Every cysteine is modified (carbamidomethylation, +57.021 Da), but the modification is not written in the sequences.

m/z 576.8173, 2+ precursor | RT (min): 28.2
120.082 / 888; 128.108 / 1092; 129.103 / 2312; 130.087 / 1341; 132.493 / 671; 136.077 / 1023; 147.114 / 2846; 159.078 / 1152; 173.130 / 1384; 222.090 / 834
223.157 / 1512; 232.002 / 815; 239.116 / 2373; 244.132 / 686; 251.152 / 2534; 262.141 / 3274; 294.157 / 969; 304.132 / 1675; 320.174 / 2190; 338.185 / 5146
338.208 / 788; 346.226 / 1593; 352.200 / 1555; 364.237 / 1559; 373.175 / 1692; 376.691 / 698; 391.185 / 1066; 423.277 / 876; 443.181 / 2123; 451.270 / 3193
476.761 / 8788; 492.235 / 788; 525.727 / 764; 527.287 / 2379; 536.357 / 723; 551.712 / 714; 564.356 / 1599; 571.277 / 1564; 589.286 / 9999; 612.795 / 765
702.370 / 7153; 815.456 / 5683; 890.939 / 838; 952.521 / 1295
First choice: VTHLLPTEDK
Estimated confidence: confident, 99%
Not ruled out: none found
PTMs: none
Elemental formula: C51H85N13O17
Theoretical neutral mass: 1151.6186 Da
Precursor mass error: +1.2 ppm
Intensity explained: 84%
Cleavages seen: 9 of 9
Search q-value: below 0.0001
Protein: LOW QUALITY PROTEIN: baculoviral IAP repeat-containing protein 6-like (LOC113492500, A0A7E5VBV7)
Precursor neutral mass: 1151.620 Da
Annotated peaks: 589.286 -> y5+ | 476.761 -> y8++ | 702.370 -> y6+ | 815.456 -> y7+ | 338.185 -> b3+ | 262.141 -> y2+ | 451.270 -> b4+ | 147.114 -> y1+ | 251.152 -> int HL | 527.287 -> y9++ | 239.116 -> int TH | 129.103 -> y1-H2O+ | 320.174 -> b3-H2O+ | 443.181 -> int PTED | 373.175 -> y3-H2O+ | 564.356 -> b5+ | 571.277 -> y5-H2O+ | 364.237 -> int HLL | 352.200 -> int THL | 223.157 -> int HL-CO | 173.130 -> a2+ | 130.087 -> y1-NH3+ | 952.521 -> y8+ | 391.185 -> y3+ | 423.277 -> a4+ | 492.235 -> y4+ | 536.357 -> a5+ | 244.132 -> y2-H2O+

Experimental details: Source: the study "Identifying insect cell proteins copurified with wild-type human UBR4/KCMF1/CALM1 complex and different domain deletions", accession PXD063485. The sample under study is from Trichoplusia ni. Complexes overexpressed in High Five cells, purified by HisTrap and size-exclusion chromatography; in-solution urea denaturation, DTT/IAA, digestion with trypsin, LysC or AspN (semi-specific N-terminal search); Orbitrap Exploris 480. Enzymatic digestion was performed using trypsin. Note that the data were acquired on Orbitrap Exploris 480 with HCD fragmentation.